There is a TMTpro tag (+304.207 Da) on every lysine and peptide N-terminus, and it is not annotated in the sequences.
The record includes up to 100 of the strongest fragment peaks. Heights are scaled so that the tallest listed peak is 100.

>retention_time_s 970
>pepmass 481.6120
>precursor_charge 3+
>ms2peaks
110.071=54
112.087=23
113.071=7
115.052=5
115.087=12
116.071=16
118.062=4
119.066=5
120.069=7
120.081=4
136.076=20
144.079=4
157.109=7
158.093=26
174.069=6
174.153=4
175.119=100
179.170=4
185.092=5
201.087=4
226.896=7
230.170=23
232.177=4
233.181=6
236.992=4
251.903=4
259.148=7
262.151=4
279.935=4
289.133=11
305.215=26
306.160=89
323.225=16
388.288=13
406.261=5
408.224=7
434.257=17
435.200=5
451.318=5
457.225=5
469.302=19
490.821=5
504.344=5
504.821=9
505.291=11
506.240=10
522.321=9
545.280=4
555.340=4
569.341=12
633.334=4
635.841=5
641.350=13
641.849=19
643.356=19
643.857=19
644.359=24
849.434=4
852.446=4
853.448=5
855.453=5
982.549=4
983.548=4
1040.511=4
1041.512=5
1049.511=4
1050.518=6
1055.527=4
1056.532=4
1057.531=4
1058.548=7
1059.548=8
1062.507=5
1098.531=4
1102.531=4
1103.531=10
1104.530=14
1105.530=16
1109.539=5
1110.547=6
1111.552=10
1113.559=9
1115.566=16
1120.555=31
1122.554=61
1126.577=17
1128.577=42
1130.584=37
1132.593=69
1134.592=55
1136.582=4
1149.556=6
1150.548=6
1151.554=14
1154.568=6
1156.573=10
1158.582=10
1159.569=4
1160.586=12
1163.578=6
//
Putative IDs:
- EAKAEMR (0.99)
Formula: C49[13C]14H109N13[15N]4O18S
Precursor error: -4.6 ppm
Bond coverage: 6 of 6
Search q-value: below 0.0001
Protein: Coatomer subunit delta (ARCN1, P48444)
Location: 154-160
Species: Homo sapiens
Measured neutral mass: 1441.814 Da
Peak assignments: immonium R-NH3 = 112.087, y1-H2O = 157.109, y1-NH3 = 158.093, y1 = 175.119, y2-NH3 = 289.133, cleaved tag = 305.215, y2 = 306.160, a1 = 406.261, b1 = 434.257, y3 = 435.200, b3(2+) = 469.302, b4(2+) = 504.821, b2 = 505.291, y4 = 506.240, b5(2+) = 569.341

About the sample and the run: Source organism: Homo sapiens. Sample conditions: strain: LNCaP; material: nuclear lysate. For digestion, trypsin was used. The spectra come from Orbitrap Exploris 480, and fragmentation was by HCD.